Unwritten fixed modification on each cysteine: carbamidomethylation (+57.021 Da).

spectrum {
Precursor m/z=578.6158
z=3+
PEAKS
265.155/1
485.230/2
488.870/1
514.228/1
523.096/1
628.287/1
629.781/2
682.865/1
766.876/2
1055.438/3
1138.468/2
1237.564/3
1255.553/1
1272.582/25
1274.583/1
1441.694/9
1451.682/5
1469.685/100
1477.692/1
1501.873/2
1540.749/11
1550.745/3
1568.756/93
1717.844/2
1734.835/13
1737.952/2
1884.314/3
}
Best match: ASEAHCHYVTVK[+86.0368]VF
Confidence in the match: about even
Precursor neutral mass: 1732.826 Da
Annotated peaks:
265.16,y2
628.29,b11^2+
1055.44,b9
1138.47,b10-18
1255.55,b11
1441.69,a12
1451.68,b12-18
1469.69,b12
1550.75,b13-18
1568.76,b13

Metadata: The sample analysed here came from Mus musculus. Sample conditions: material: kidney. Protease used: trypsin. Data acquired on timsTOF Pro. Fragment peaks have been charge-reduced to 1+ wherever their charge could be determined.